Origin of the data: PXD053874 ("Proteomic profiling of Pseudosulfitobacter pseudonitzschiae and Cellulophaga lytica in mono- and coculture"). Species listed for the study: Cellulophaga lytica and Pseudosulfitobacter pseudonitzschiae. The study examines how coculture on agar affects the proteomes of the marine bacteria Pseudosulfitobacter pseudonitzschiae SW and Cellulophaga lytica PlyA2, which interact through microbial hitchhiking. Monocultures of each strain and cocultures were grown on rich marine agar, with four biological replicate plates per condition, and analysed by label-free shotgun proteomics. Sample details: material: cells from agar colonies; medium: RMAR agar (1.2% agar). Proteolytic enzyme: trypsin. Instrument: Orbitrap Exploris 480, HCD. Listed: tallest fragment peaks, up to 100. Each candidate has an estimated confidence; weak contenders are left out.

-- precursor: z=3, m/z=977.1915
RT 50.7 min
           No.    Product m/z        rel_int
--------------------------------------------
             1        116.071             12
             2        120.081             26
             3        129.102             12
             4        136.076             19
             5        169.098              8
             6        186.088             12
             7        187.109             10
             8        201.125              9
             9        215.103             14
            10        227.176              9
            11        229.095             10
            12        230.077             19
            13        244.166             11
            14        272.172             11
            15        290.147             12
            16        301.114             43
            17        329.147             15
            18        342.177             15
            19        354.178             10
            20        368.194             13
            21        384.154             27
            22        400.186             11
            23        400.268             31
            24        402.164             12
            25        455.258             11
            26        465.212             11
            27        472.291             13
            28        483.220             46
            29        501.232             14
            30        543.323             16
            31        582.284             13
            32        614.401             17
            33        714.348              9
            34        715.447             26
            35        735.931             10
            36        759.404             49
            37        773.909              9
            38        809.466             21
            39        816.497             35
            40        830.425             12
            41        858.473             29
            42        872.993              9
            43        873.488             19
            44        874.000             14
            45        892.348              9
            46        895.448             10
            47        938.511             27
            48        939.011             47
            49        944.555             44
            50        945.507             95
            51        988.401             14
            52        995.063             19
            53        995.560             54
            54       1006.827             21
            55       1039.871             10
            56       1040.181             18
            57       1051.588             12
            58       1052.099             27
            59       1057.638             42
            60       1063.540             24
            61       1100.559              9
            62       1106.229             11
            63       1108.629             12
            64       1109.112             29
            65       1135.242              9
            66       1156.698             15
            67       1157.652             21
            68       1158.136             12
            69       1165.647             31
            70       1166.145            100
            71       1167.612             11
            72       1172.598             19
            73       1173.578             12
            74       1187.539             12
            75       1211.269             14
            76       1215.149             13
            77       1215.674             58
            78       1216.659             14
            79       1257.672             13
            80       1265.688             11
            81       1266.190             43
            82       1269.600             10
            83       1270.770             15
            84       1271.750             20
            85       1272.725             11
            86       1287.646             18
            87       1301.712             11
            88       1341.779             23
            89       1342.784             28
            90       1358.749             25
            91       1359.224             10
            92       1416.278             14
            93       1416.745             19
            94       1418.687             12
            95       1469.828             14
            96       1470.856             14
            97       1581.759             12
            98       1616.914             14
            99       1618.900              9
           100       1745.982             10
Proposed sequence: VDGGATVNNLLMQFQANVLQTTTIRPK (99%)
Modifications: none
Precursor mass error: +1.2 ppm
Cleavages seen: 22 of 26
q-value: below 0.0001
Source protein: Glycerol kinase (glpK, F0RCE6)
Measured neutral mass: 2928.553 Da
Labelled peaks: imm F (120.081) | y1-18 (129.102) | int. GGA (186.088) | a2 (187.109) | b2 (215.103) | int. DGG (230.077) | y2 (244.166) | int. DGGA (301.114) | b4 (329.147) | int. NNL (342.177) | b5 (400.186) | y3 (400.268) | int. TTIR (472.291) | b6-18 (483.220) | b6 (501.232) | b7-18 (582.284) | y5 (614.401) | b8 (714.348) | y6 (715.447) | y7 (816.497) | y15^2+ (872.993) | y16^2+ (938.511) | y16^2+ isotope (939.011) | y8 (944.555) | y17^2+ (995.063) | y18^2+ (1051.588) | y9 (1057.638) | y19^2+ (1108.629) | y10 (1156.698) | y20^2+ (1165.647) | y22^2+ (1265.688) | y11 (1270.770) | y12 (1341.779) | y12 isotope (1342.784) | y13 (1469.828) | y14 (1616.914)